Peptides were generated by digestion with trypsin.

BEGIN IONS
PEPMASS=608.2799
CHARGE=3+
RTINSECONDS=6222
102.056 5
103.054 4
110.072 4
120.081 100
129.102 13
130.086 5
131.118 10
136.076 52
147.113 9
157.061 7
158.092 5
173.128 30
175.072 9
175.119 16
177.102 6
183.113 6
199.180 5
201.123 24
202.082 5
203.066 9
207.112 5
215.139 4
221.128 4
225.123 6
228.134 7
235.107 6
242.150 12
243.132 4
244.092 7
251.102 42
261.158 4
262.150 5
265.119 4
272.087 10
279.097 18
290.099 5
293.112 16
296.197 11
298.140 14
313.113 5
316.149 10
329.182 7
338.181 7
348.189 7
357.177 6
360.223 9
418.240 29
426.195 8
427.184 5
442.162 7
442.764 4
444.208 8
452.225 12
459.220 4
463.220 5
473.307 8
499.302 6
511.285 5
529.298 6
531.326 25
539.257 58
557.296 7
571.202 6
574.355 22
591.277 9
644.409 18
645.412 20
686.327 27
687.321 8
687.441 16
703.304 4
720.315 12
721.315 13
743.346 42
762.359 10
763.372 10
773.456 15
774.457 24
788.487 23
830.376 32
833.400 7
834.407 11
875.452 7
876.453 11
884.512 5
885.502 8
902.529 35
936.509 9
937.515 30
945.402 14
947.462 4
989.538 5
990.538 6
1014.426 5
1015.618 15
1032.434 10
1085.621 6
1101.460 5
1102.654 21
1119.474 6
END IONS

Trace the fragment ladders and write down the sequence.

The precursor has m/z 608.2799 and charge 3+, which gives a neutral mass of 1821.818 Da.

Reading from the C-terminal end, the y series starts at water plus a proton (19.018):
y1 175.119: +156.101 = R
y2 338.181: +163.062 = Y
y3 452.225: +114.044 = N
y4 539.257: +87.032 = S
y5 686.327: +147.070 = F
y6 743.346: +57.019 = G
y7 830.376: +87.030 = S
y8 945.402: +115.026 = D
y9 1032.434: +87.032 = S
y10 1119.474: +87.040 = S
Spacing between the final y ion and MH+: 703.35 = a gap (residues unknown)

b-ion series, N-terminus onward, starting at 1.007 (a proton):
b2 242.150: +241.143 = a gap that could be L/I + Q
b3 357.177: +115.027 = D
b4 444.208: +87.031 = S
b5 557.296: +113.088 = L/I

Joining the ladders at b 557.296 and y 1119.474: 147.06 = F

Sequence with mass gaps: <241.143>DSLFSSDSGFSNYR. Mass does not tell L from I, so L stands for either.

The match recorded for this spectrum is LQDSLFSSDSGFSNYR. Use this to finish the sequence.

241.143: LQ, 241.143 by calculation
The whole peptide comes to 1821.817 Da, against 1821.818 measured.

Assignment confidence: firm
Ions assigned: imm(F) = 120.081, y4 = 539.257, imm(Y) = 136.076, y6 = 743.346, y7 = 830.376, y5 = 686.327, y1 = 175.119, y8 = 945.402, internal-DSL-H2O = 298.140, b2 = 242.150, y3 = 452.225, y9 = 1032.434, internal-DSL = 316.149, internal-SSD-H2O = 272.087, b4-H2O = 426.195, b6-NH3 = 687.321, b4 = 444.208, y2 = 338.181, b5 = 557.296, a3 = 329.182, internal-SLF = 348.189, y10 = 1119.474, b2-NH3 = 225.123, b3 = 357.177, y9-H2O = 1014.426, b4-NH3 = 427.184, y10-H2O = 1101.460, internal-SSD = 290.099, y1-NH3 = 158.092, internal-DSLF = 463.220
Probable co-eluting peptide: ISLNTLTLNVK/2 at m/z 608.37, with y1 = 147.113, b2 = 201.123, y3 = 360.223, y4 = 473.307, b5 = 529.298, y5 = 574.355, y6 = 687.441, y7 = 788.487, y8 = 902.529, y9 = 1015.618